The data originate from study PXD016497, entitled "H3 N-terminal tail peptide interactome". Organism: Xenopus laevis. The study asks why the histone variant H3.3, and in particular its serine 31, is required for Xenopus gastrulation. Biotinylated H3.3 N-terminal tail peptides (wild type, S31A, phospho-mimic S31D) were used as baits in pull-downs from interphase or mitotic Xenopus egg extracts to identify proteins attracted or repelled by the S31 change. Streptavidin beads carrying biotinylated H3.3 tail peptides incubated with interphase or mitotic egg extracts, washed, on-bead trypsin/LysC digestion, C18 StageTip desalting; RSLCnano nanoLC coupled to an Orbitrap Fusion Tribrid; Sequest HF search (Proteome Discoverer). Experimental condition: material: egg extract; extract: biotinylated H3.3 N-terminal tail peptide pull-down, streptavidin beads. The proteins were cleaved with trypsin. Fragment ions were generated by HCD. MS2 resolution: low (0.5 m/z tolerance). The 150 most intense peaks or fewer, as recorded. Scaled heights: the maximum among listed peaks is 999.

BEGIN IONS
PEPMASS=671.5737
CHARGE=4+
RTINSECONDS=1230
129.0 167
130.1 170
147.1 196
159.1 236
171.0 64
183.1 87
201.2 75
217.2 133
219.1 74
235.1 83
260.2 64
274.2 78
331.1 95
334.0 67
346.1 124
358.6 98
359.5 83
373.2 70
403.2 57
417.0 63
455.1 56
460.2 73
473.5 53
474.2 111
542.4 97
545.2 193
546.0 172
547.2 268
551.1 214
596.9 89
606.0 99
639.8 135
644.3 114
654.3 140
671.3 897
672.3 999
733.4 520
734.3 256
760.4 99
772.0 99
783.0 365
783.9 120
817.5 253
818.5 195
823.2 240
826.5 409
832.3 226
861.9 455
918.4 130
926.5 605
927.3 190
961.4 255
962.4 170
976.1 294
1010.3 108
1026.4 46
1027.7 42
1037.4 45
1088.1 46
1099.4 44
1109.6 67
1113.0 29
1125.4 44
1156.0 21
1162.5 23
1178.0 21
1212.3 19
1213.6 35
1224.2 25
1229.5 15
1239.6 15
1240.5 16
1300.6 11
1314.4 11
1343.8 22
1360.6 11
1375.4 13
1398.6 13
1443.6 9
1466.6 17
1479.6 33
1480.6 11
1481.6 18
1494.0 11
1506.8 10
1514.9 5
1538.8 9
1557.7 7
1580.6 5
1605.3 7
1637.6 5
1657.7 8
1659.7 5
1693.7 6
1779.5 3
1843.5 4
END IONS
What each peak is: 147.1 [y1 +K]; 260.2 [y2 +I]; 331.1 [y3 +A]; 460.2 [y4 +E]; 547.2 [y5 +S]; 733.4 [y6 +W]; 832.3 [y7 +V]; 417.0 [y7++]; 961.4 [y8 +E]; 606.0 [y17+++]; 644.3 [y18+++ +D]; 1156.0 [y21++ +HDK]; 823.2 [y23+++ +GV]; 217.2 [b2 +TD]; 373.2 [b4 +GV]; 542.4 [b10++]; 1239.6 [b11 +R]; 783.0 [b15++]; 826.5 [b16++ +S]; 861.9 [b17++ +A]; 926.5 [b18++ +E]; 976.1 [b19++ +V]; 1113.0 [b21++ +WS]; 1212.3 [b23++ +EA]; 129.0 [y1-H2O]; 130.1 [y1-NH3]; 817.5 [b16-H2O++]; 159.1 [imm. W]; 734.3 [y6 isotope]; 962.4 [y8 isotope]
Ranking: {"TDGVHDKDNTRPGGNSAEVWSEAIK": "high"}
Mods: none
Formula: C112H175N35O42
Calculated monoisotopic mass: 2682.2634 Da
Explained intensity: 52%
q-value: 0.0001
Species: Xenopus laevis
Measured neutral mass: 2682.266 Da
Order taken from the database: T1-D2, G3-V4, H5-K7, N9-T10, P12-N15